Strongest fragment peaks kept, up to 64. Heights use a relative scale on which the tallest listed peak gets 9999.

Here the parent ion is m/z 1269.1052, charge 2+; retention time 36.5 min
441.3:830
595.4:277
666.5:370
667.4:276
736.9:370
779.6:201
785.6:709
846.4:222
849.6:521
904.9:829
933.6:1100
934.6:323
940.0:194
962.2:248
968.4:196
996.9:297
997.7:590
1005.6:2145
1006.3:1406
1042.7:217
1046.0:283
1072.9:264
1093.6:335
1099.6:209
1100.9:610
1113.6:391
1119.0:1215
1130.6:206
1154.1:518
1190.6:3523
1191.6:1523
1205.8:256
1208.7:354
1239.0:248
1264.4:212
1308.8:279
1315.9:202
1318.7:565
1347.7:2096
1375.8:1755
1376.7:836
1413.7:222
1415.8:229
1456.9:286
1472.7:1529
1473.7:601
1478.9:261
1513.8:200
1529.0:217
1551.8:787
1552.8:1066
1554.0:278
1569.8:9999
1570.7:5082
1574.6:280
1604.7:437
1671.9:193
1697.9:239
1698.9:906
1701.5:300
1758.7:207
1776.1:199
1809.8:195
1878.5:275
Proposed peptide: C(pyrocam)SAPEPSQKPPGKPC(cam)PGLAYEQR (75%)
Precursor neutral mass: 2536.196 Da
Matched peaks:
y4	595.4
y5	666.5
y13 2+	736.9
y14 2+	785.6
y15 2+	849.6
y8	933.6
y8 isotope	934.6
b9	968.4
y18 2+	1005.6
y9	1093.6
y20 2+	1119.0
y21 2+	1154.1
y10	1190.6
y10 isotope	1191.6
y11	1318.7
b13	1347.7
y12	1375.8
y12 isotope	1376.7
y13	1472.7
y13 isotope	1473.7
y14-H2O	1551.8
y14-NH3	1552.8
y14-NH3 isotope	1554.0
y14	1569.8
y14 isotope	1570.7
b15	1604.7
y15	1697.9

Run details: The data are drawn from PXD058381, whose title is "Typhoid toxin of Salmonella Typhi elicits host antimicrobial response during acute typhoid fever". The sample was sourced from Homo sapiens. Sample conditions: material: blood plasma, immunodepleted of 14 abundant proteins. Cleavage enzyme: trypsin. Acquired on LTQ Orbitrap Elite with CID. Low-resolution MS/MS; allow 0.5 m/z on fragment masses.